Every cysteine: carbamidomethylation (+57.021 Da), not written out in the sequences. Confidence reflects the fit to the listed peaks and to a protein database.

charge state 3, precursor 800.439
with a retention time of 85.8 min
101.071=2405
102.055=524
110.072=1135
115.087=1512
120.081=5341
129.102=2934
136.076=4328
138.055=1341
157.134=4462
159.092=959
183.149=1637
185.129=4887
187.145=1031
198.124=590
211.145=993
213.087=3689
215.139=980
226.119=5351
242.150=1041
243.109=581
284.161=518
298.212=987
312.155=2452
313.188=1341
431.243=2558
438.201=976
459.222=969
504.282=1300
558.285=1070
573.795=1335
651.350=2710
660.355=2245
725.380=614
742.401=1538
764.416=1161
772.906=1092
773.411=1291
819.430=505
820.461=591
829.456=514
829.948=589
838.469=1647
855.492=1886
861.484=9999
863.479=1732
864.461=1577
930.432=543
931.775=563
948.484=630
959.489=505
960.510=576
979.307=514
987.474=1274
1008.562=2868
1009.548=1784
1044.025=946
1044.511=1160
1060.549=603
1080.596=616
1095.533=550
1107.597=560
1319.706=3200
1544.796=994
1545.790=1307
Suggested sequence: ALLTTNQLPQPDVFPLFKDKGG, 0.90
Modifications: none | Formula: C111H175N27O32 | Monoisotopic mass: 2398.2896 Da | Matched intensity: 71% | Bonds covered: 10 of 21 | Protein match: Protein AATF (AATF, Q9NY61) | Residues: 247-268 | Residues the ladder does not order: A1-L2, T4-Q7, P9-Q10, P11-V13, K18-G22
Peak labels: 861.48 [y8]; 226.12 [internal PQ]; 120.08 [F immonium]; 185.13 [b2]; 157.13 [a2]; 213.09 [internal PD]; 1319.71 [y12]; 1008.56 [y9]; 651.35 [y6]; 431.24 [y8++]; 312.16 [internal PDV]; 101.07 [Q immonium]; 660.36 [y12++]; 855.49 [b8]; 838.47 [b8-NH3]; 183.15 [internal LP-CO]; 742.40 [b7]; 1545.79 [y14 isotope]; 504.28 [y5]; 773.41 [y14++ isotope]; 764.42 [y7]; 772.91 [y14++]; 242.15 [internal QL]; 187.15 [internal LT-CO]; 1544.80 [y14]; 211.15 [internal LP]; 298.21 [b3]; 215.14 [internal LT]; 438.20 [internal PQPD]; 459.22 [internal PDVF]; 1080.60 [b10]; 725.38 [b7-NH3]; 820.46 [y15-H2O++]; 198.12 [internal PQ-CO]; 243.11 [internal NQ]; 829.46 [y15++]

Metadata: The sample was prepared from Homo sapiens. Recorded for this sample: strain: Jurkat; extract: K-GG peptide immunoprecipitation; method: SILAC triple labelling (light/medium/heavy), basic reversed-phase fractionation; fraction: basic reversed-phase fraction 8. Ion dissociation was performed by HCD.